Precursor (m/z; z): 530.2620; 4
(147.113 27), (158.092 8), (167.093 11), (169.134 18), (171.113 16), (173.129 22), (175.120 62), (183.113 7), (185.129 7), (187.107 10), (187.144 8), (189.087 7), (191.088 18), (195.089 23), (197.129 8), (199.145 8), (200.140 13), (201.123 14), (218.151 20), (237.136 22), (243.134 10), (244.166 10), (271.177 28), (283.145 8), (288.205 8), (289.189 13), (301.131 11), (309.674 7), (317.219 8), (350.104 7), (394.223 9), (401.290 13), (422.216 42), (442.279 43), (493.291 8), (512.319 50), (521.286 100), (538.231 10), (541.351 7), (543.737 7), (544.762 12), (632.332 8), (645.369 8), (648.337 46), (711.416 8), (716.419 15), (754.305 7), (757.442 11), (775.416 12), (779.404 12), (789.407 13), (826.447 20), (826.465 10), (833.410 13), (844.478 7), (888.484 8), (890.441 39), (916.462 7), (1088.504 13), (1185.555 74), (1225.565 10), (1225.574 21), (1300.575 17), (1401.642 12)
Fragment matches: 147.11 [y1], 200.14 [y2-H2O], 201.12 [y2-NH3], 218.15 [y2], 237.14 [b2], 309.67 [b7^2+], 394.22 [a5], 422.22 [b5], 493.29 [a6], 521.29 [b6], 538.23 [internal-PSSHE], 544.76 [y10^2+], 648.34 [y6], 1088.50 [y10], 1185.56 [y11], 1401.64 [y13]
Peptide matches:
#1 VHGGAVPVSEPSSHEPGFEAK (99%)
Mods: none | Chemical formula: C93H140N26O31 | Error: +0.5 ppm | Backbone bonds with an ion: 10 of 20 | Protein: Glucitol operon repressor (srlR3, A0ABY3ZB19) | Protein's organism: Streptomyces rimosus | Precursor neutral mass: 2117.019 Da | Order not fixed by the main ion series: V1-H2, G3-A5, S9-E10, S12-E15, P16-E19

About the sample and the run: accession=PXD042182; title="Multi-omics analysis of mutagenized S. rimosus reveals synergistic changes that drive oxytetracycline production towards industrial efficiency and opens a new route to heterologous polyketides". The sample is from Streptomyces rimosus subsp. rimosus. Sample details: material: cells. Digested with trypsin. Acquired on Q Exactive HF. Fragment m/z values are singly charged equivalents where a charge could be assigned, and as recorded otherwise.